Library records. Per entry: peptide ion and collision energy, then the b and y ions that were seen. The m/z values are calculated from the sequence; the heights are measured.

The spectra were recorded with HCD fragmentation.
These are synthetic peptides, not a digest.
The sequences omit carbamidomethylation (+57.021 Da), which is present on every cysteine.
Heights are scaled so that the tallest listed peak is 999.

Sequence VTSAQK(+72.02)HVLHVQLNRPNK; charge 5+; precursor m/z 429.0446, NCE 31
131.081 390 y2^2+
147.113 999 y1
201.123 243 b2
210.122 28 y5^3+
261.156 200 y2
288.155 336 b3
371.222 155 y6^2+
435.251 78 y7^2+
485.616 320 y12^3+
487.251 59 b5
543.302 42 b14^3+
552.322 208 y13^3+
553.315 189 y9^2+
595.008 167 y14^3+
595.336 274 b15^3+
609.857 37 y10^2+
618.687 547 y15^3+
628.353 154 y5
647.697 172 y16^3+
659.391 73 y11^2+
727.921 179 y12^2+
741.437 182 y6
827.979 45 y13^2+
869.495 65 y7
892.008 39 y14^2+
968.564 72 y8

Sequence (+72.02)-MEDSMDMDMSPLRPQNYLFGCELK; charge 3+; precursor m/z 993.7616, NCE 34
147.113 733 y1
260.197 999 y2
333.111 61 b2
389.239 225 y3
606.292 275 y5

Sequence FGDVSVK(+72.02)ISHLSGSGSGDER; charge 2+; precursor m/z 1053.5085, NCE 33
175.119 248 y1
304.162 999 y2
320.124 420 b3
419.188 113 y3
419.193 113 b4
506.225 97 b5
751.366 81 y14^2+
764.317 171 y8
805.409 80 b7
851.349 543 y9
964.433 261 y10
1101.492 290 y11
1188.524 853 y12
1255.668 75 b11
1301.608 297 y13
1501.724 180 y14
1600.792 82 y15

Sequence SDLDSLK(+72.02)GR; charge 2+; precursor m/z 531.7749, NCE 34
175.119 182 y1
203.066 295 b2
232.140 200 y2
273.174 9 y4^2+
316.150 89 b3
316.690 8 y5^2+
430.745 12 y7^2+
431.177 45 b4
432.257 321 y3
518.209 15 b5
545.341 218 y4
632.373 822 y5
747.400 999 y6
860.484 329 y7
975.511 45 y8

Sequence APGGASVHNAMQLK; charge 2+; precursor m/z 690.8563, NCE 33
147.113 759 y1
169.097 170 b2
226.119 68 b3
260.197 586 y2
283.140 235 b4
354.177 96 b5
388.255 48 y3
396.193 102 b9^2+
421.221 99 y7^2+
431.712 79 b10^2+
441.209 68 b6
497.232 67 b11^2+
514.271 60 y9^2+
519.296 111 y4
540.278 41 b7
549.790 71 y10^2+
561.261 114 b12^2+
578.301 114 y11^2+
590.333 229 y5
606.811 260 y12^2+
655.338 999 y13^2+
677.337 69 b8
704.376 280 y6
791.379 101 b9
841.435 574 y7
862.417 78 b10
940.503 125 y8
993.457 133 b11
1027.535 252 y9
1098.572 97 y10
1155.594 84 y11
1212.615 610 y12

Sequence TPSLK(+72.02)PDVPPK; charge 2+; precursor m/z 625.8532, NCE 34
147.113 148 y1
199.108 72 b2
244.166 77 y2
286.140 999 b3
399.224 80 b4
440.287 57 y4
555.314 79 y5

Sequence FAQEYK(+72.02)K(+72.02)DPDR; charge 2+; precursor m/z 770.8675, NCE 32
175.119 567 y1
219.113 196 b2
290.146 38 y2
347.171 50 b3
387.199 999 y3
451.733 11 y6^2+
476.214 168 b4
502.226 308 y4
533.264 82 y7^2+
639.277 59 b5
661.815 14 y9^2+
697.333 60 y10^2+
702.342 458 y5
902.458 626 y6
1065.521 511 y7
1194.564 459 y8
1322.622 133 y9
1393.659 17 y10

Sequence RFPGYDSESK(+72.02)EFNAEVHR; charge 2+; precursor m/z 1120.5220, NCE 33
175.119 934 y1
304.177 192 b2
312.178 111 y2
411.246 308 y3
540.289 51 y4
611.326 54 y5
621.314 60 b5
725.369 79 y6
736.341 999 b6
850.881 35 b14^2+
872.437 225 y7
952.416 182 b8
968.937 126 y16^2+
1001.480 94 y8
1033.466 77 b17^2+
1039.448 68 b9
1042.471 77 y17^2+
1201.596 60 y9
1239.564 79 b10
1288.628 281 y10
1368.607 161 b11
1417.671 58 y11
1504.703 772 y12
1515.675 48 b12
1619.730 67 y13
1629.718 38 b13
1829.798 177 b15
1928.866 91 b16
1936.867 165 y16